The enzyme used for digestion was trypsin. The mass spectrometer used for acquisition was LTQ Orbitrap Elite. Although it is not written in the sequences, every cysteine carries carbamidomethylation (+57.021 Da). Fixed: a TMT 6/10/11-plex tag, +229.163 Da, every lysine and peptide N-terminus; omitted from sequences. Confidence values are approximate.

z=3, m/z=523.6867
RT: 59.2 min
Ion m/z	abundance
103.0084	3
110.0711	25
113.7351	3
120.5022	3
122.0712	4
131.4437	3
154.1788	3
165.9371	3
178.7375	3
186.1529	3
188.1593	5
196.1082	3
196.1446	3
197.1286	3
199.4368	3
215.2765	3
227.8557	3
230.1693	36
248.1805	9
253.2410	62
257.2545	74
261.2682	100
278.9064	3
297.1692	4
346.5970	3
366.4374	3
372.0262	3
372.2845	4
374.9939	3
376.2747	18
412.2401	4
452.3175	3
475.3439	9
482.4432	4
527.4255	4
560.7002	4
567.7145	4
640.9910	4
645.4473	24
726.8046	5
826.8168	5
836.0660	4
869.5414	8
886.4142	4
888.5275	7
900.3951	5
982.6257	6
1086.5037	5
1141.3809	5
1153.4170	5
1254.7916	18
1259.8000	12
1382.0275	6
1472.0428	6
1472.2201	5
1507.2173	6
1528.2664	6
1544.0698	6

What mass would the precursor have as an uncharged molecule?
It is 1568.038 Da, since (m/z − 1.00728) × 3 gives that value.

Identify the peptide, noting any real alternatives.
1. KLSHGIVK (0.98)

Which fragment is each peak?
  376.2747 y1+
  475.3439 y2+
  645.4473 y4+
  869.5414 y6+
  982.6257 y7+
  110.0711 imm(H)
  230.1693 whole tag

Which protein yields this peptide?
Periplasmic divalent cation tolerance protein (MGAL_10B025491, A0A8B6HSX7), residues 53 to 60; number of other genes with the same peptide: 1.

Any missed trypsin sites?
Cleavage did not occur after K1; the total is 1.

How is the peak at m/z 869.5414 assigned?
That peak, m/z 869.5414, is y6+: the last 6 residues (SHGIVK), charge 1+.